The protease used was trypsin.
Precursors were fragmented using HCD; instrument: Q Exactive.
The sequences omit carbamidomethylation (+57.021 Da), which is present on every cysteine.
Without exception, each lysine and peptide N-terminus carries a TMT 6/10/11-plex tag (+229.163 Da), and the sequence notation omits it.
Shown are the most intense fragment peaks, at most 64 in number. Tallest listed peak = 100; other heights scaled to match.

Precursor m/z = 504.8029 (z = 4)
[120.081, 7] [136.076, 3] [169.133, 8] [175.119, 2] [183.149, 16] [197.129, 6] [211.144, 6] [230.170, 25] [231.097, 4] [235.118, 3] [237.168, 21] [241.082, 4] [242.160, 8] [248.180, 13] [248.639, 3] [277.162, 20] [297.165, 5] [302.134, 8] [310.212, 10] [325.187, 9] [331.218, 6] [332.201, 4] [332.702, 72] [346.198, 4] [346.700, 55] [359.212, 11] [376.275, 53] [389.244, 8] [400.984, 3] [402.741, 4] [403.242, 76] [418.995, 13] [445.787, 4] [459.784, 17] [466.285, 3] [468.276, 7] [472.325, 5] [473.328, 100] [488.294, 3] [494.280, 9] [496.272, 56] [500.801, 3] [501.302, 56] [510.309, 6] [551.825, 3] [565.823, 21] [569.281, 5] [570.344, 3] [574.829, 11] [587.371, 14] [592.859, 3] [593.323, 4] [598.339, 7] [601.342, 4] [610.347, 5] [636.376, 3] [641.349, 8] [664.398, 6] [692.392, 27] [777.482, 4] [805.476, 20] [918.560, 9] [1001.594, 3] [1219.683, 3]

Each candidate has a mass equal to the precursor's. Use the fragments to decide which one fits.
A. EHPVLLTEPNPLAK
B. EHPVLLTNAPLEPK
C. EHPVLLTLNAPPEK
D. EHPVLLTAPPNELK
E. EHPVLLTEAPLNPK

Choice E, EHPVLLTEAPLNPK.

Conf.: near certain
Ions assigned:
376.275	y1
473.328	y2
237.168	y2^2
587.371	y3
359.212	b1
496.272	b2
248.639	b2^2
593.323	b3
297.165	b3^2
692.392	b4
346.700	b4^2
805.476	b5
403.242	b5^2
918.560	b6
459.784	b6^2
510.309	b7^2
574.829	b8^2
1219.683	b9
610.347	b9^2
570.344	y3-NH3
1001.594	b7-H2O
501.302	b7-H2O^2
565.823	b8-H2O^2
601.342	b9-H2O^2
331.218	a1
468.276	a2
664.398	a4
777.482	a5
169.133	int(PV-CO)
183.149	int(PL-CO)
197.129	int(PV)
211.144	int(PL)
231.097	int(TE)
235.118	int(HP)
302.134	int(TEA)
310.212	int(PVL)
325.187	int(PLN)
230.170	whole tag